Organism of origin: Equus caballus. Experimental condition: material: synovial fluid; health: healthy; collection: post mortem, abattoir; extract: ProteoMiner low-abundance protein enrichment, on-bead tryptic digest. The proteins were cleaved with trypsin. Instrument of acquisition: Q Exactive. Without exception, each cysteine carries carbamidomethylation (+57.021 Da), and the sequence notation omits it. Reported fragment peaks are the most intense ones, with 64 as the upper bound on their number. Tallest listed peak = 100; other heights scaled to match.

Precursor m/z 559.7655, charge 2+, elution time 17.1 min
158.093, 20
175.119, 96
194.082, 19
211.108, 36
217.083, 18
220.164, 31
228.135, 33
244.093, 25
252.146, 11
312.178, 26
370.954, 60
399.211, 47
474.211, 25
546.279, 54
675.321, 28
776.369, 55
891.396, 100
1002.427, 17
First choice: VQDTEFSHR (secure, 99%)
Modified residues: none
Elemental formula: C47H71N15O17
Theoretical neutral mass: 1117.5152 Da
Explained intensity: 79%
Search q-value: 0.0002
From protein: Apolipoprotein B (APOB, A0A3Q2HRX3)
Protein positions: 1853-1861
Organism: Equus caballus
Measured neutral mass: 1117.516 Da
Residues whose order the peaks leave open: V1-Q2
Fragment ions:
158.09  y1-NH3
175.12  y1
211.11  b2-NH3
217.08  internal DT
228.14  b2
244.09  internal QD
312.18  y2
399.21  y3
546.28  y4
675.32  y5
776.37  y6
891.40  y7
1002.43  y8-NH3